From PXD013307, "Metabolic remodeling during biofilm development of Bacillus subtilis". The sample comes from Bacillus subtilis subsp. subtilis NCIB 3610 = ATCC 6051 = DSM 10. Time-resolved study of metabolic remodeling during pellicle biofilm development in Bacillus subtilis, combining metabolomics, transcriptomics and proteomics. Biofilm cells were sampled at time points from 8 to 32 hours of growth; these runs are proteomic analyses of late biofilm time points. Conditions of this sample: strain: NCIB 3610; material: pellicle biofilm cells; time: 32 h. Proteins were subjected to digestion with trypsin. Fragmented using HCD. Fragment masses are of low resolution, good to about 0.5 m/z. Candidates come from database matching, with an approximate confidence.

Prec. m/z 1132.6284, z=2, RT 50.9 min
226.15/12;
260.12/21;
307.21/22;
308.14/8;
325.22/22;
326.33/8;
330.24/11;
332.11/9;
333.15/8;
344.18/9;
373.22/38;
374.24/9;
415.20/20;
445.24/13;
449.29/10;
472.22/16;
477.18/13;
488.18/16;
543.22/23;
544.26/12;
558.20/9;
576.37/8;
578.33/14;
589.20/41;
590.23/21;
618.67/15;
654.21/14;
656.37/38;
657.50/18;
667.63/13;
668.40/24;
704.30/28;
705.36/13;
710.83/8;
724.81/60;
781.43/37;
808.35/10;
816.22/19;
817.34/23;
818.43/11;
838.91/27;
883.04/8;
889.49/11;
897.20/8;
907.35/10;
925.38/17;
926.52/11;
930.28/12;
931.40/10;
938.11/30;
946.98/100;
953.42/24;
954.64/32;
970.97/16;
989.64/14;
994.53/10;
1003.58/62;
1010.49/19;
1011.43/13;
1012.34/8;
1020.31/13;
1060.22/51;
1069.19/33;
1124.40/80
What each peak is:
  1124.40 prec-NH3++
  724.81 y13++
  589.20 y5
  656.37 b6
  373.22 y3
  704.30 y6
  953.42 b8
  543.22 b5
  817.34 y7
  307.21 b3-H2O
  325.22 b3
  590.23 y5 isotope
  260.12 y2
  1010.49 b9
  816.22 b7
  657.50 b6 isotope
  925.38 a8
  472.22 b4
  488.18 y4
  705.36 y6 isotope
  1011.43 b9 isotope
  226.15 b2
  818.43 y7 isotope
  374.24 y3 isotope
  897.20 y16++
Peptide: KPVFAIC[+57.0215]HGPQVLIDTDLLK (prob. 0.99)
Elemental formula: C104H170N26O28S
Calculated mass: 2263.2399 Da
Cleavages seen: 14 of 19
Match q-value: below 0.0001
Source protein: Putative cysteine protease YraA (yraA, O06006)
Organism: Bacillus subtilis
Neutral mass: 2263.242 Da